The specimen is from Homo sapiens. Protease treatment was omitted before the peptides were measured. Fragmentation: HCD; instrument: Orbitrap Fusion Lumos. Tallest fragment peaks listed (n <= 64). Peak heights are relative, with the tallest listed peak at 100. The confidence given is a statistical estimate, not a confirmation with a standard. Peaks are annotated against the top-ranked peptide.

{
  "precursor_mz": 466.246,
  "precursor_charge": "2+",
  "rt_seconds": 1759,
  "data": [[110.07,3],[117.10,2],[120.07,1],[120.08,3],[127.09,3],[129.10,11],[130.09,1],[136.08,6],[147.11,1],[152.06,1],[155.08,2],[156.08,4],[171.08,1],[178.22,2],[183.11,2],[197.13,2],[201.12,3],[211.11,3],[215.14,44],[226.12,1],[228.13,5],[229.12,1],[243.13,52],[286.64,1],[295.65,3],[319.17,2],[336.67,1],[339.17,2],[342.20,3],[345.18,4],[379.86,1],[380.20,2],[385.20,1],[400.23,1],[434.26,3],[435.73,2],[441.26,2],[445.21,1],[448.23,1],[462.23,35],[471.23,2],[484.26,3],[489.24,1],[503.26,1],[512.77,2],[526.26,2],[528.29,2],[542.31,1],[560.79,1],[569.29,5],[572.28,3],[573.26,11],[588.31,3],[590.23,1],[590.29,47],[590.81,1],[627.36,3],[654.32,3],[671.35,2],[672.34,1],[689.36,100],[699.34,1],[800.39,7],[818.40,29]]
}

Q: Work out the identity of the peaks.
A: [(120.07, "y1"), (462.23, "y4"), (590.29, "y5"), (295.65, "y5++"), (689.36, "y6"), (345.18, "y6++"), (818.40, "y7"), (243.13, "b2"), (342.20, "b3"), (445.21, "y4-NH3"), (572.28, "y5-H2O"), (573.26, "y5-NH3"), (286.64, "y5-H2O++"), (671.35, "y6-H2O"), (672.34, "y6-NH3"), (336.67, "y6-NH3++"), (800.39, "y7-H2O"), (215.14, "a2"), (201.12, "int EV-CO"), (211.11, "int EV-H2O"), (228.13, "int VQ"), (229.12, "int EV"), (441.26, "int VQGR"), (471.23, "int QGRE")]

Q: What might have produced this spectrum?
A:
- LEVQGRET (confidence 0.99)

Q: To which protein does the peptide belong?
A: ATP synthase F(1) complex subunit beta, mitochondrial (ATP5F1B, P06576), residues 86 to 93.

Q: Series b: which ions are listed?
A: b2 and b3.

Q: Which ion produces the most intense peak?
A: At m/z 689.36: y6, corresponding to the last 6 residues (VQGRET), charge 1+.